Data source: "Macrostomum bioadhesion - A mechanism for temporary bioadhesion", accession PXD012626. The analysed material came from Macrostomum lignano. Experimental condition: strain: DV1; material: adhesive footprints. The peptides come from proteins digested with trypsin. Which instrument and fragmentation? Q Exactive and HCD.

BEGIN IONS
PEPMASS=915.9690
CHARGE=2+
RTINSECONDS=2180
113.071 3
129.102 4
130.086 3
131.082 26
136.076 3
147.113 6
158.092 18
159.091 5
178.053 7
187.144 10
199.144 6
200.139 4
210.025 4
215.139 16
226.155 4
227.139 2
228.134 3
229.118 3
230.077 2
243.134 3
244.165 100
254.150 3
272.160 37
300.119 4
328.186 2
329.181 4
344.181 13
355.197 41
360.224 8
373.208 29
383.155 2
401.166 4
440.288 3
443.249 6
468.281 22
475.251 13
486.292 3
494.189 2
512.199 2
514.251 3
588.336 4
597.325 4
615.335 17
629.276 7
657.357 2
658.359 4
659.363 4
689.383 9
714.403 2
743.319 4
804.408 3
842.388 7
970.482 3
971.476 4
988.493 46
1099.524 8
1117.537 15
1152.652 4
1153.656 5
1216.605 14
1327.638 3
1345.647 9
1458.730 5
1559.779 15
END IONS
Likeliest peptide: (+57.02)-TITLEVEPSDTIDNVK
P(correct): 65%
Other possibilities: none of these (35%)
Precursor neutral mass: 1829.923 Da
Interpreted peaks:
- y1-H2O, 129.10
- y1-NH3, 130.09
- a1, 131.08
- y1, 147.11
- internal IT-CO, 187.14
- internal IT, 215.14
- internal EV, 229.12
- internal DN, 230.08
- internal LE, 243.13
- a2, 244.17
- b2-H2O, 254.15
- b2, 272.16
- internal PSD, 300.12
- internal TLE, 344.18
- b3-H2O, 355.20
- y3, 360.22
- b3, 373.21
- internal PSDT, 401.17
- internal TLEV, 443.25
- b4-H2O, 468.28
- y4, 475.25
- b4, 486.29
- internal PSDTI, 514.25
- y5, 588.34
- b5-H2O, 597.33
- b5, 615.34
- internal PSDTID, 629.28
- y6, 689.38
- b6, 714.40
- y7, 804.41
- y9-H2O, 970.48
- y9-NH3, 971.48
- y9, 988.49
- y10-H2O, 1099.52
- y10, 1117.54
- y11, 1216.61
- y12-H2O, 1327.64
- y12, 1345.65
- y13, 1458.73
- y14, 1559.78